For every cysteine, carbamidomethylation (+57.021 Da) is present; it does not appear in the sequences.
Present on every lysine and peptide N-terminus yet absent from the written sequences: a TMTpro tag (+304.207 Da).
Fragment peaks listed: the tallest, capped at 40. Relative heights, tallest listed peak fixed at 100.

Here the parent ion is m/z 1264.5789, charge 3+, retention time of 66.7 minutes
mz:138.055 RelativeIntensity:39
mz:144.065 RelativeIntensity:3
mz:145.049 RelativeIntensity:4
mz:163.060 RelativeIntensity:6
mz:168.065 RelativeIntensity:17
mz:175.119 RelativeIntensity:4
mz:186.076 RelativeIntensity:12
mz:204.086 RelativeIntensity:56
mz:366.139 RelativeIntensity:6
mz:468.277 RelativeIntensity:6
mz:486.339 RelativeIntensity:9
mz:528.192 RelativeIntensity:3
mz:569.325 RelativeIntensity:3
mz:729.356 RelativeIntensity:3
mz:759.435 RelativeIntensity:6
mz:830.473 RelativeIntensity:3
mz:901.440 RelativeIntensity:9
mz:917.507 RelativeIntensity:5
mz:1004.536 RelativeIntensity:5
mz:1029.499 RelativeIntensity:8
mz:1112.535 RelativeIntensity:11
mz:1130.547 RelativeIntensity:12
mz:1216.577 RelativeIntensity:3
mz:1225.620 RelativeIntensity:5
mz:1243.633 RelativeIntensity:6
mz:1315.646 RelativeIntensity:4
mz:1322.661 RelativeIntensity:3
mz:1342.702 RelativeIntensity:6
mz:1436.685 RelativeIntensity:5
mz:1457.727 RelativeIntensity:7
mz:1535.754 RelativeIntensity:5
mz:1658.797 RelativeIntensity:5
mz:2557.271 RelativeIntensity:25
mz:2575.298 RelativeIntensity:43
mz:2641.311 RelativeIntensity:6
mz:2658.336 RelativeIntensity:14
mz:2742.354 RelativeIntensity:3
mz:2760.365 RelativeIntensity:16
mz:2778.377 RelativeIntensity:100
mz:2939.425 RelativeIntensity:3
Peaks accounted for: 175.119 (y1 +R) | 486.339 (y4 +LVV) | 759.435 (y7 +SAD) | 830.473 (y8 +A) | 917.507 (y9 +S) | 1004.536 (y10 +S) | 468.277 (b1 +Y) | 569.325 (b2 +T) | 729.356 (b3 +C) | 901.440 (b5 +TA) | 1029.499 (b6 +Q) | 1130.547 (b7 +T) | 1243.633 (b8 +I) | 1342.702 (b9 +V) | 1457.727 (b10 +D) | 1658.797 (b12 +NS) | 1216.577 (y12-NH3) | 1315.646 (y13-NH3) | 1112.535 (b7-H2O) | 1225.620 (b8-H2O) | 138.055 (HexNAc fragment oxonium) | 144.065 (HexNAc fragment oxonium) | 168.065 (HexNAc-2H2O oxonium) | 186.076 (HexNAc-H2O oxonium) | 204.086 (HexNAc oxonium) | 366.139 (HexHexNAc oxonium) | 528.192 (Hex2HexNAc oxonium) | 2575.298 (Y0) | 2778.377 (Y1)
Peptide call: YTCTAQTIVDN[Glycan:HexNAc2Hex5]SSASADLVVR (0.90)
Molecular formula: C148[13C]7H256N30[15N]2O74S; Monoisotopic mass: 3790.7149 Da; Error: -0.0 ppm; Share of listed intensity explained: 82%; From protein: Contactin-1 (Cntn1, Q63198); Location: 583-603; Observed mass: 3790.715 Da; Residues the ladder does not order: T4-A5, S15-D17, L18-V20

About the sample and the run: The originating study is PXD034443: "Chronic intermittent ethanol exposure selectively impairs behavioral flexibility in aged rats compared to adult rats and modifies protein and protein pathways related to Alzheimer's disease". Species: Rattus norvegicus. Recorded for this sample: material: hippocampus; time: young adult (8 weeks old at start); tmt mix: ethanol gavage and water gavage rats; fraction: 17. The protein sample was treated with trypsin for digestion. Source instrument: Q Exactive HF.